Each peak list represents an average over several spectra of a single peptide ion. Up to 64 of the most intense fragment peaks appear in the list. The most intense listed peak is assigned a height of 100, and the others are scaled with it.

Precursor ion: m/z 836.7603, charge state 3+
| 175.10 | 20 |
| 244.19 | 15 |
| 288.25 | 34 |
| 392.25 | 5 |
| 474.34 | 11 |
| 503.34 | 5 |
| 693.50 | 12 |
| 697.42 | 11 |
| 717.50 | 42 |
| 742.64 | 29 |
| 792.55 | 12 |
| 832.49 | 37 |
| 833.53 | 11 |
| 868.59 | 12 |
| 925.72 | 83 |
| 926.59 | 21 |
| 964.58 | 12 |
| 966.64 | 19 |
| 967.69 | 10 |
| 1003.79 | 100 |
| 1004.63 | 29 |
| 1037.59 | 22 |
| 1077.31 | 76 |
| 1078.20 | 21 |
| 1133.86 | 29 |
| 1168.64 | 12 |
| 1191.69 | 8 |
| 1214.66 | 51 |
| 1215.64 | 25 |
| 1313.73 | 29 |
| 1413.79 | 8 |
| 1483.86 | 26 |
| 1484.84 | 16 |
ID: ELLFGVAASHGLVGGHMDAATGEIR - secure
PTMs: none
Elemental formula: C109H174N32O34S
Calculated monoisotopic mass: 2507.2591 Da
Order not fixed by the main ion series: E1-L2, G5-V6, A7-H10, G11-L12, G14-M17, A19-T21, G22-E23
Fragment assignments:
| 175.10 | 20 | "y1"
| 244.19 | 15 | "?"
| 288.25 | 34 | "y2"
| 392.25 | 5 | "b8-H2O++"
| 474.34 | 11 | "y4"
| 503.34 | 5 | "b4"
| 693.50 | 12 | "?"
| 697.42 | 11 | "?"
| 717.50 | 42 | "y7"
| 742.64 | 29 | "y15++"
| 792.55 | 12 | "?"
| 832.49 | 37 | "y8"
| 833.53 | 11 | "y8 iso1"
| 868.59 | 12 | "?"
| 925.72 | 83 | "y19++"
| 926.59 | 21 | "?"
| 964.58 | 12 | "?"
| 966.64 | 19 | "?"
| 967.69 | 10 | "?"
| 1003.79 | 100 | "y21++"
| 1004.63 | 29 | "?"
| 1037.59 | 22 | "b22-H2O++"
| 1077.31 | 76 | "y22++"
| 1078.20 | 21 | "?"
| 1133.86 | 29 | "y23++"
| 1168.64 | 12 | "?"
| 1191.69 | 8 | "?"
| 1214.66 | 51 | "y12"
| 1215.64 | 25 | "y12 iso1"
| 1313.73 | 29 | "y13"
| 1413.79 | 8 | "?"
| 1483.86 | 26 | "y15"
| 1484.84 | 16 | "y15 iso1"

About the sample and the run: Sample organism: Zea mays. Peptides were fragmented with HCD. The fragment scans are low resolution (about ±0.5 m/z).